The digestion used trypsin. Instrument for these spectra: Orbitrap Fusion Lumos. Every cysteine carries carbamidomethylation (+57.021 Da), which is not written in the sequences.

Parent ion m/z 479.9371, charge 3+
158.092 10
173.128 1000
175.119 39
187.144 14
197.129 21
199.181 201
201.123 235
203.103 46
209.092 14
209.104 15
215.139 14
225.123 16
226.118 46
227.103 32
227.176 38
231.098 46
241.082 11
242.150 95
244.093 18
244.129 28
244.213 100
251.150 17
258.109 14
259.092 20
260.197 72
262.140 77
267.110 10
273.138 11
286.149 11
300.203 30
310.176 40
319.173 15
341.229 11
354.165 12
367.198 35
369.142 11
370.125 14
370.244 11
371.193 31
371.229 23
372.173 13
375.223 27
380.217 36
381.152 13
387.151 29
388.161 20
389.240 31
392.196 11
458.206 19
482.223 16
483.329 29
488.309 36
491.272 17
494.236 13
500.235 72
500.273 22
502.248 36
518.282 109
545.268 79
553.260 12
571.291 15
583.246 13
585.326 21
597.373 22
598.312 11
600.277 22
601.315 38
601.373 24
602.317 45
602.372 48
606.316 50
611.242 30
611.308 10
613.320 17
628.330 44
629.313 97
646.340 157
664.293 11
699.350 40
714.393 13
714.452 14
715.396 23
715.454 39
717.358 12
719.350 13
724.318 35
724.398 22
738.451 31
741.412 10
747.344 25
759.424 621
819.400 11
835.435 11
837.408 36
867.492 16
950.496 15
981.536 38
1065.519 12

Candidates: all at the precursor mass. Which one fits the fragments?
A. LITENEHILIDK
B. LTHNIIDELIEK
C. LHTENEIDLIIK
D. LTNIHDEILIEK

LITENEHILIDK, labeled A.

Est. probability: 99%
Labelled peaks: y2 at 262.140; y3 at 375.223; y4 at 488.309; y6 at 738.451; y7 at 867.492; y8 at 981.536; y8++ at 491.272; y10++ at 606.316; b2 at 227.176; b7 at 837.408; b8 at 950.496; y2-H2O at 244.129; b7-H2O at 819.400; a2 at 199.181